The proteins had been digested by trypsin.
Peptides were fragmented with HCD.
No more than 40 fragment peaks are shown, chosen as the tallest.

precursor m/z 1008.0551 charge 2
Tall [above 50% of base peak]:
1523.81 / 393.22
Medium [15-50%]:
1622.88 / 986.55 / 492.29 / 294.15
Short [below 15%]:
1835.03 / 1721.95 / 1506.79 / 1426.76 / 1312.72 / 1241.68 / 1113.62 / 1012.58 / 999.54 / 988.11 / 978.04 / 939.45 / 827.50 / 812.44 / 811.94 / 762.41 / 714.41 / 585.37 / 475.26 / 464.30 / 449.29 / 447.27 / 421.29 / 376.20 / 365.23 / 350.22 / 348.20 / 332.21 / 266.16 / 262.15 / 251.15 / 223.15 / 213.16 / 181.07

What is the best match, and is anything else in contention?
  [Carbamyl]-HLVVPNAQTGQLEPLLSR (near certain, 99%)

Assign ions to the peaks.
181.07 -> b1, 213.16 -> LV internal, 262.15 -> y2, 266.16 -> a2, 294.15 -> b2, 365.23 -> a3, 393.22 -> b3, 464.30 -> a4, 492.29 -> b4, 585.37 -> y5, 714.41 -> y6, 762.41 -> y14^2, 811.94 -> y15^2, 812.44 -> y15^2+i, 827.50 -> y7, 999.54 -> precursor-NH3^2, 1012.58 -> y9, 1113.62 -> y10, 1241.68 -> y11, 1312.72 -> y12, 1426.76 -> y13, 1506.79 -> y14-NH3, 1523.81 -> y14, 1622.88 -> y15, 1721.95 -> y16, 1835.03 -> y17

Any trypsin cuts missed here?
No site was missed.

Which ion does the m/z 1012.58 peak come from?
m/z 1012.58, ion y9, the last 9 residues (GQLEPLLSR), charge 1+.

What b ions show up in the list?
b1, b2, b3 and b4.